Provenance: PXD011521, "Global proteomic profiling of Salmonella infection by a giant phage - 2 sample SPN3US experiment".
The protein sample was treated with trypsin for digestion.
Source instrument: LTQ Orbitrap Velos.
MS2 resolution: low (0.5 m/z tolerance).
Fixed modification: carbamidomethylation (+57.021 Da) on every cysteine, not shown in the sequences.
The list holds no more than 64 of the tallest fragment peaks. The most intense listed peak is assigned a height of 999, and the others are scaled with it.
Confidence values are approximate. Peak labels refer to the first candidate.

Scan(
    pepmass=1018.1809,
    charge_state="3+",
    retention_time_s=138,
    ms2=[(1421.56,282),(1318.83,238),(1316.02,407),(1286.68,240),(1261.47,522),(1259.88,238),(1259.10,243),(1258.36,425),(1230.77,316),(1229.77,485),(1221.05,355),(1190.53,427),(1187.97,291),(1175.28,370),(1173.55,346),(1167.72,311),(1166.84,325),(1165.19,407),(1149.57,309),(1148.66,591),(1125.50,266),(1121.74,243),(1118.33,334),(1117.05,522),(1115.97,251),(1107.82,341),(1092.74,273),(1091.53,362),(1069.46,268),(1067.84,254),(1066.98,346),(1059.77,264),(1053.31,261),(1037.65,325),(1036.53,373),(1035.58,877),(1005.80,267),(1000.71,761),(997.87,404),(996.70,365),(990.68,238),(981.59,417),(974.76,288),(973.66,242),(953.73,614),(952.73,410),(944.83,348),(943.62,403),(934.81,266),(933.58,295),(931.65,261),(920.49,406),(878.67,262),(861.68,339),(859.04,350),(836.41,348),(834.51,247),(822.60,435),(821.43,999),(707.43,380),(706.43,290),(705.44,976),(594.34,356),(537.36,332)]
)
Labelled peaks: y4+ 537.36, y5+ +G 594.34, y6+ +L 707.43, y7+ +N 821.43, y8+ +V 920.49, y9+ +D 1035.58, y10+ +I 1148.66, y12+ +GL 1318.83, b17++ 952.73, b19++ +ID 1066.98, b20++ +V 1115.97, b21++ +N 1173.55, b22++ +L 1229.77, b23++ +G 1258.36, b24++ +D 1316.02, b9-H2O+ 973.66, y7+ isotope 822.60, y9+ isotope 1036.53, y10+ isotope 1149.57
Match: ISLIHVDVNYSDLYTGLIDVNLGDM(ox)QK via the M+1 peak
Match confidence: good, 85%
Chemical formula: C135H215N33O45S; Calculated monoisotopic mass: 3050.5271 Da; Intensity explained: 34%; Cleavages seen: 9 of 26; Observed mass: 3051.521 Da (M+1 peak)